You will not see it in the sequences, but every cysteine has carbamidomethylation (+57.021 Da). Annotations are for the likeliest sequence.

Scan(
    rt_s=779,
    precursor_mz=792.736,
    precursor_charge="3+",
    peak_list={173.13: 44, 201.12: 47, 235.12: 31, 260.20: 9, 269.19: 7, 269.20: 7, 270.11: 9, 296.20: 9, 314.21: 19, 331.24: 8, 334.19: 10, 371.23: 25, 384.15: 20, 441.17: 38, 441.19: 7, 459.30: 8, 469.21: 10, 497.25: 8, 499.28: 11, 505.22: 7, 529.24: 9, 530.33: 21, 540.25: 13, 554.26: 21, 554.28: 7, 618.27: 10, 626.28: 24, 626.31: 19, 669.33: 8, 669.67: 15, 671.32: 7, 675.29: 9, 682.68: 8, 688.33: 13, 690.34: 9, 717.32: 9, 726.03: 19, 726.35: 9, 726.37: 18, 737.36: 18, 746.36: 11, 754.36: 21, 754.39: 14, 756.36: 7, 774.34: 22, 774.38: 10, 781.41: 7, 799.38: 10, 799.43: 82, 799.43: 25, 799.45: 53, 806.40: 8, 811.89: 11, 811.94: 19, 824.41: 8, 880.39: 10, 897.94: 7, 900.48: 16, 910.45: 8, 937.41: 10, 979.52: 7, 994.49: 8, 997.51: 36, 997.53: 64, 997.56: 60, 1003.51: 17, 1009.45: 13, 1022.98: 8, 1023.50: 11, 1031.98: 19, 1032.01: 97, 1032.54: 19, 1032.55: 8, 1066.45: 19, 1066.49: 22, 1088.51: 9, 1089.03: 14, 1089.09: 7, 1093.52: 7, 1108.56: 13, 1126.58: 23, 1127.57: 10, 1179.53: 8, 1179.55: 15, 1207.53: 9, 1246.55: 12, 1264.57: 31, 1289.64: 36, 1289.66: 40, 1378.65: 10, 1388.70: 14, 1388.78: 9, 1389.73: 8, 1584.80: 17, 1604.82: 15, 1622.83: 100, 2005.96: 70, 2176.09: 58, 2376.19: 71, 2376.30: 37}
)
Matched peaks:
  260.20 y2 +LK
  331.24 y3 +A
  459.30 y4 +Q
  530.33 y5 +A
  799.43 y8 +PGD
  900.48 y9 +T
  997.53 y10 +P
  499.28 y10²⁺
  1126.58 y11 +E
  1289.64 y12 +Y
  1388.70 y13 +V
  1622.83 y15 +PH
  897.94 y17²⁺ +GD
  2005.96 y19 +PN
  1032.01 y20²⁺ +G
  688.33 y20³⁺
  2176.09 y21 +I
  726.03 y21³⁺
  201.12 b2 +SL
  314.21 b3 +I
  371.23 b4 +G
  754.36 b8
  690.34 b13²⁺
  1023.50 b20²⁺
  781.41 y8-H2O
  979.52 y10-H2O
  1108.56 y11-H2O
  754.39 y14-H2O²⁺
  1604.82 y15-H2O
  994.49 y19-H2O²⁺
  1022.98 y20-H2O²⁺
  296.20 b3-H2O
  737.36 b8-NH3
  173.13 a2
  2376.19 precursor
  270.11 GDP internal
  384.15 PNGD internal
  469.21 PGDAQ internal
  540.25 PGDAQA internal
  618.27 PNGDPH internal
Possible sequences: {"SLIGPNGDPHVYEPTPGDAQALK": "secure"}
Modifications: none
Elemental formula: C105H162N28O35
Calculated mass: 2375.1757 Da
Cleavages seen: 15 of 22
From protein: Metal ABC transporter substrate-binding protein (YA0595_13370, A0AAW4DWG4)

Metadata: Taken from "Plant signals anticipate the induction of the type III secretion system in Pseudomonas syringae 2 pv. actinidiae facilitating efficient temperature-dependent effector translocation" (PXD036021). Species sampled: Pseudomonas syringae. Proteins were cut into peptides with trypsin. Which instrument? TripleTOF 5600.